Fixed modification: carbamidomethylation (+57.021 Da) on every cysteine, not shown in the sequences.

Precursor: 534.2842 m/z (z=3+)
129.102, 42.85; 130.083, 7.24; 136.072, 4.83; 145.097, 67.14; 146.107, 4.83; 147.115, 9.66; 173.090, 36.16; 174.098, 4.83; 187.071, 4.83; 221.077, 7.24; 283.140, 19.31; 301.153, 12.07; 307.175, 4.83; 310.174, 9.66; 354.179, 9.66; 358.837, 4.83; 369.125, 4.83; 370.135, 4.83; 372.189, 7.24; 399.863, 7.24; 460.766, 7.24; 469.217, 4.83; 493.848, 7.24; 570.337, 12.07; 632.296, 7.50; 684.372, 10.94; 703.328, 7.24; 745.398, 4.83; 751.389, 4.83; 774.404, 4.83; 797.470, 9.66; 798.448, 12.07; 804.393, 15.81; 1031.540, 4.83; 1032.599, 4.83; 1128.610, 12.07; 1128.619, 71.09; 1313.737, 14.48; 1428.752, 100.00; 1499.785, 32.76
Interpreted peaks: y12 (1428.752); a2 (145.097); y1-H2O (129.102); b2 (173.090); y13 (1499.785); b8 (804.393); y11 (1313.737); internal DGK (301.153); y4 (570.337); y9 (1128.610); y5 (684.372); y6 (797.470); y1 (147.115); y2 (310.174); internal ADGK (372.189); internal AD (187.071); y8 (1031.540)
Peptide call: TADGKPAYLNFLYK
How sure: 0.99
Elemental formula: C76H113N17O21
Theoretical neutral mass: 1599.8297 Da
Error: +0.7 ppm
Matched intensity: 65%
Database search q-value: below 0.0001

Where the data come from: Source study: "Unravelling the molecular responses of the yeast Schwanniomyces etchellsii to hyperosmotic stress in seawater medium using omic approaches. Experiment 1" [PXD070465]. The sample: organism: Schwanniomyces etchellsii; strain: CECT 11406; material: yeast cells. Protein cleavage by trypsin. MS/MS acquired on TripleTOF 6600+.